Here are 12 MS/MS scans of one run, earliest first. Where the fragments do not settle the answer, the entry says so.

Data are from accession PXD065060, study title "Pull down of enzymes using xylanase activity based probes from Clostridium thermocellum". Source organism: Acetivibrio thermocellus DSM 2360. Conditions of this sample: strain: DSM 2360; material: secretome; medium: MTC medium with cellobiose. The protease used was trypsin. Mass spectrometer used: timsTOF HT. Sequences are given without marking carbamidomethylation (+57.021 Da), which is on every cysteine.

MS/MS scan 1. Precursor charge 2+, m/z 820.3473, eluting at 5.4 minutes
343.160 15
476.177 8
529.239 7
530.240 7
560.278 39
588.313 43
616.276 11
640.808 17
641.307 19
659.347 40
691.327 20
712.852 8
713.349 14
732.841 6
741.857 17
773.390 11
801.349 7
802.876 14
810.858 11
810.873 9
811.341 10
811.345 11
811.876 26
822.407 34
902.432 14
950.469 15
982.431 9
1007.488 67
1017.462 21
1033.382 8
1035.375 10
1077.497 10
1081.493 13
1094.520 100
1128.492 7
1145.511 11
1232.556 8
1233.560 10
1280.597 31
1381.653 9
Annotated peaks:
| m/z | ion |
|---|---|
| 476.177 | b4-H2O+ |
| 588.313 | y5+ |
| 659.347 | y6+ |
| 773.390 | y7+ |
| 810.858 | p-H2O++ |
| 811.341 | p-NH3++ |
| 902.432 | y8+ |
| 1017.462 | y9+ |
| 1033.382 | b9-H2O+ |
| 1128.492 | y10-NH3+ |
| 1145.511 | y10+ |
| 1232.556 | y11+ |
| 1233.560 | y11+ isotope |
Likeliest peptide: ENYSQDENAPWASK as its M+1 isotope, 70% / EN(+0.98)YSQDENAPWASK, 20%
Deamidation and a 13C precursor both add about 1 Da.
Organism: Acetivibrio thermocellus

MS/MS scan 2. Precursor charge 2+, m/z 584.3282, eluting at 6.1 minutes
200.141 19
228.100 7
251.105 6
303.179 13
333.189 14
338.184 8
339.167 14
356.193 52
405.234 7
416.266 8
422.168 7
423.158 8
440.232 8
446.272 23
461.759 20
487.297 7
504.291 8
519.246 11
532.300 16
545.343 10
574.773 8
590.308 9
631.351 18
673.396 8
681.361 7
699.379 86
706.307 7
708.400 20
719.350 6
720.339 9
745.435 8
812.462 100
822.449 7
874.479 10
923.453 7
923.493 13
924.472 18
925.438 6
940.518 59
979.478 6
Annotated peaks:
| m/z | ion |
|---|---|
| 200.141 | a2+ |
| 338.184 | b3-H2O+ |
| 339.167 | b3-NH3+ |
| 356.193 | b3+ |
| 699.379 | y5+ |
| 812.462 | y6+ |
| 923.493 | y7-NH3+ |
| 940.518 | y7+ |
Likeliest peptide: NIQIYNFKK, 70% / anything else, 30%

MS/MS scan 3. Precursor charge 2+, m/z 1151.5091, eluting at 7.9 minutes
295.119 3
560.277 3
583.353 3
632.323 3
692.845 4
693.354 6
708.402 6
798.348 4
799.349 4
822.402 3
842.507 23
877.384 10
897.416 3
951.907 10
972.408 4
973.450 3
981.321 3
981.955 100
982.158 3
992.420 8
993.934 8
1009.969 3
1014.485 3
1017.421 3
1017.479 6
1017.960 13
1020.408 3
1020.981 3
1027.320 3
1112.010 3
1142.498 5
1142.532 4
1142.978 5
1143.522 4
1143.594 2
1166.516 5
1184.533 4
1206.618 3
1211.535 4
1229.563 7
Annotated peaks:
| m/z | ion |
|---|---|
| 798.348 | b6+ |
| 877.384 | y8+ |
| 897.416 | b7+ |
| 992.420 | y9+ |
| 1142.498 | p-H2O++ |
| 1211.535 | b10+ |
Likeliest peptide: FYAW(+15.99)DVVNEAVDPNTSDGMR, 35% / anything else, 65%

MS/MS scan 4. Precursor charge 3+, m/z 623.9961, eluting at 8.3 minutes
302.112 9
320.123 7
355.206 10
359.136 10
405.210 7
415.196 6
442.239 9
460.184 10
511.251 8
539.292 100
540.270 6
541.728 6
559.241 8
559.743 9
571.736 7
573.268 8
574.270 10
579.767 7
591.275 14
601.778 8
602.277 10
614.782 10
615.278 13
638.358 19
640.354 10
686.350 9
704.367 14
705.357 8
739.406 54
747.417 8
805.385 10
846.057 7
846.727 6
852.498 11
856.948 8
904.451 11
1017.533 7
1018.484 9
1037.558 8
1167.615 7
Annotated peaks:
| m/z | ion |
|---|---|
| 302.112 | internal-TW(+31.99)-H2O |
| 320.123 | internal-TW(+31.99) |
| 355.206 | y3+ |
| 359.136 | b3-H2O+ |
| 442.239 | y4+ |
| 460.184 | b4-H2O+ |
| 539.292 | y5+ |
| 573.268 | b5-H2O+ |
| 591.275 | b5+ |
| 638.358 | y6+ |
| 640.354 | y12++ |
| 686.350 | b6-H2O+ |
| 704.367 | b6+ |
| 739.406 | y7+ |
| 747.417 | y14++ |
| 852.498 | y8+ |
| 1018.484 | b9+ |
| 1037.558 | y10+ |
Likeliest peptide: GTW(+31.99)TLLEGQLTVPSHAK, 85% / anything else, 15%
Modifications: dioxidation on W3; Intensity explained: 64%; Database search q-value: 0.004; Organism: Acetivibrio thermocellus

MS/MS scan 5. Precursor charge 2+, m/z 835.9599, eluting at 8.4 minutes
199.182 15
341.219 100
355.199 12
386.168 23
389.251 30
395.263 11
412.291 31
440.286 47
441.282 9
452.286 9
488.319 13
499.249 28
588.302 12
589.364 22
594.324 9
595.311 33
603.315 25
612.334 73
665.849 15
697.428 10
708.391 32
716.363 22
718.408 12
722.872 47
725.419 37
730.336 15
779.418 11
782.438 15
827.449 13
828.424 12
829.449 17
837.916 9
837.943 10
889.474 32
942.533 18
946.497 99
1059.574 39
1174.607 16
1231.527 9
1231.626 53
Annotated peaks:
| m/z | ion |
|---|---|
| 355.199 | b3+ |
| 594.324 | b5-H2O+ |
| 595.311 | b5-NH3+ |
| 612.334 | b5+ |
| 697.428 | a6+ |
| 708.391 | b6-NH3+ |
| 725.419 | b6+ |
| 827.449 | p-NH3++ |
| 946.497 | y8+ |
| 1059.574 | y9+ |
Likeliest peptide: (+26.02)-QSLEKLSNDEVRVK, 40% / anything else, 60%

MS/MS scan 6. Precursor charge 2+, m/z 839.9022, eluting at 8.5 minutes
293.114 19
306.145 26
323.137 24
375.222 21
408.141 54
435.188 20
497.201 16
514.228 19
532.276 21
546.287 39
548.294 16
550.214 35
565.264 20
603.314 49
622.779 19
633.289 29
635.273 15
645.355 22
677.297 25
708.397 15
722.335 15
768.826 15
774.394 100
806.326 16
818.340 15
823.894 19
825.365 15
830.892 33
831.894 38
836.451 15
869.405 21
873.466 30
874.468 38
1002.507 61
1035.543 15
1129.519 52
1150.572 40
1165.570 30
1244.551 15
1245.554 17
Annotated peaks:
| m/z | ion |
|---|---|
| 497.201 | b5-NH3+ |
| 514.228 | b5+ |
| 546.287 | y4+ |
| 645.355 | y5+ |
| 774.394 | y6+ |
| 806.326 | b7+ |
| 830.892 | p-H2O++ |
| 873.466 | y7+ |
| 1002.507 | y8+ |
| 1165.570 | y9+ |
| 1244.551 | b11-H2O+ |
| 1245.554 | b11-H2O+ isotope |
Likeliest peptide: VN(+0.98)GNQYEVEVEEIR, 85% / anything else, 15%
Modifications: deamidation on N2; Intensity explained: 36%; Organism: Acetivibrio thermocellus

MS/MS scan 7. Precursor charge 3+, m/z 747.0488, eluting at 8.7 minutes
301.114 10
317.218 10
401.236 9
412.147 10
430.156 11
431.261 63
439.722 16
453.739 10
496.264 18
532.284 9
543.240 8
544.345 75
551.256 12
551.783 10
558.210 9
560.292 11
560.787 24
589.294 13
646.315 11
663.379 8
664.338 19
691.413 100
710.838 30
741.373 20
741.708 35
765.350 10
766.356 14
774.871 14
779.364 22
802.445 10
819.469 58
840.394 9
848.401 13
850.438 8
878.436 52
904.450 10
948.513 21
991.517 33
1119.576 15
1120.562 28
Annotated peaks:
| m/z | ion |
|---|---|
| 439.722 | y7++ |
| 496.264 | y8++ |
| 560.292 | b6-H2O+ |
| 741.373 | p-NH3+++ |
| 741.708 | p-NH3+++ isotope |
| 765.350 | y6+ |
| 878.436 | y7+ |
| 991.517 | y8+ |
Likeliest peptide: AGQAIHIINNDTLLH(+15.99)TSNYK, 35% / anything else, 65%

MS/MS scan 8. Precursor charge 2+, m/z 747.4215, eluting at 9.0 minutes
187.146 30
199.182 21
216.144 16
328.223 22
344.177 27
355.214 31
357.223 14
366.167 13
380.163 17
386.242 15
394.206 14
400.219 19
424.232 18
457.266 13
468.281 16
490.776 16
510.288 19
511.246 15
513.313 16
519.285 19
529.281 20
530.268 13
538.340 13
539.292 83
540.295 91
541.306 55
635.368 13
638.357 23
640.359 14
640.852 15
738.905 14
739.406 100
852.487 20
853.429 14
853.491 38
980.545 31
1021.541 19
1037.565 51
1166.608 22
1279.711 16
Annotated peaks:
| m/z | ion |
|---|---|
| 187.146 | a2+ |
| 328.223 | b3+ |
| 355.214 | y3+ |
| 400.219 | internal-GQLT |
| 424.232 | y4-H2O+ |
| 457.266 | b4+ |
| 490.776 | y9++ |
| 510.288 | y10-H2O++ |
| 519.285 | y10++ |
| 539.292 | y5+ |
| 638.357 | y6+ |
| 640.359 | y12++ |
| 738.905 | p-NH3++ |
| 739.406 | y7+ |
| 852.487 | y8+ |
| 980.545 | y9+ |
| 1037.565 | y10+ |
| 1166.608 | y11+ |
| 1279.711 | y12+ |
Likeliest peptide: TLLEGQLTVPSHAK, 99%
Modifications: none; Intensity explained: 54%; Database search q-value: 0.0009; Organism: Acetivibrio thermocellus; Specificity: one end was not made by the enzyme

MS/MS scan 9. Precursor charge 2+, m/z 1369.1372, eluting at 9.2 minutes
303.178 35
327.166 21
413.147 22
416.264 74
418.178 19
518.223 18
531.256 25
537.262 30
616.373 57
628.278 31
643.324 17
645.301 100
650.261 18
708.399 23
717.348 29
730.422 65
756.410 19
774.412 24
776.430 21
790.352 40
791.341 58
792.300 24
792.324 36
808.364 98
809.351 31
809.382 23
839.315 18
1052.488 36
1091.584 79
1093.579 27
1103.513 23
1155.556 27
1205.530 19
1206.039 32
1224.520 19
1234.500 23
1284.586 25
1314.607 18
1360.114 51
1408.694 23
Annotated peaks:
| m/z | ion |
|---|---|
| 303.178 | y2+ |
| 416.264 | y3+ |
| 418.178 | internal-GTCV |
| 531.256 | b5+ |
| 616.373 | y5+ |
| 628.278 | b6-NH3+ |
| 645.301 | b6+ |
| 730.422 | y6+ |
| 790.352 | b7-H2O+ |
| 791.341 | b7-NH3+ |
| 808.364 | b7+ |
| 1052.488 | b9+ |
| 1091.584 | y9+ |
| 1103.513 | y18++ |
| 1360.114 | p-NH3++ |
Likeliest peptide: IGTCVNYPFYNNSDPTYNSILQR as its M+1 isotope, 55% / IGTCVNYPFYNN(+0.98)SDPTYNSILQR, 25% / IGTCVNYPFYN(+0.98)NSDPTYNSILQR, 5% / anything else, 15%
Organism: Acetivibrio thermocellus

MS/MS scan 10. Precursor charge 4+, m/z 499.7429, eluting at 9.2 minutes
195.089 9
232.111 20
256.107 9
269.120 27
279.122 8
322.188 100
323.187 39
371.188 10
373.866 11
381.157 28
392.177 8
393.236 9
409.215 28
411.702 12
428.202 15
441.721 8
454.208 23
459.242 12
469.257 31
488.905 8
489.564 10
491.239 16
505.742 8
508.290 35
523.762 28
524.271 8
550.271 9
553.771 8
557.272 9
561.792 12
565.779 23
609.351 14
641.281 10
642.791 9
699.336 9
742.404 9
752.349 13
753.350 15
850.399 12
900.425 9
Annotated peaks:
| m/z | ion |
|---|---|
| 195.089 | b2+ |
| 322.188 | y2+ |
| 381.157 | internal-PD(-18.01)W |
| 409.215 | b4+ |
| 454.208 | internal-HSQT |
| 469.257 | y3+ |
| 508.290 | b5+ |
| 523.762 | b9++ |
| 565.779 | b10-NH3++ |
| 642.791 | y10-H2O++ |
| 752.349 | y5+ |
Likeliest peptide: GHTLVWHSQTPD(-18.01)WFFR, 35% / anything else, 65%

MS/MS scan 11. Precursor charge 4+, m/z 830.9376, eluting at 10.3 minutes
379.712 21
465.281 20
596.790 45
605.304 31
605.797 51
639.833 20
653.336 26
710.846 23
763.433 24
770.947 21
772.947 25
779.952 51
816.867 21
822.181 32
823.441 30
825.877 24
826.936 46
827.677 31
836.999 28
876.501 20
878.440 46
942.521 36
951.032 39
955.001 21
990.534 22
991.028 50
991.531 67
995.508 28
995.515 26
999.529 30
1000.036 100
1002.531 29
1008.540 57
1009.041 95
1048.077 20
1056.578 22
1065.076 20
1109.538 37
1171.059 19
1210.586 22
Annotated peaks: nothing assigned
Likeliest peptide: no confident match

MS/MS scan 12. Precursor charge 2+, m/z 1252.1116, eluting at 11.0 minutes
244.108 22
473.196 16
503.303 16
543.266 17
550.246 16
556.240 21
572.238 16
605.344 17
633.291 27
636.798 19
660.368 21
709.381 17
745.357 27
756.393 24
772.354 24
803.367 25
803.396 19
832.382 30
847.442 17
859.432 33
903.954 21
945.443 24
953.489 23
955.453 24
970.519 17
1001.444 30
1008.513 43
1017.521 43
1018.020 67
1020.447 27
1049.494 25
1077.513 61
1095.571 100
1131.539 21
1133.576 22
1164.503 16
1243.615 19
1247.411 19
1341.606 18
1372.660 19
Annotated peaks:
| m/z | ion |
|---|---|
| 244.108 | b2+ |
| 745.357 | b7+ |
| 772.354 | y6+ |
| 832.382 | b8+ |
| 1095.571 | y9+ |
| 1131.539 | b10+ |
| 1243.615 | p-NH3++ |
| 1372.660 | y12+ |
Likeliest peptide: WGITDATSWLGGYPLLFDAEYK, 80% / anything else, 20%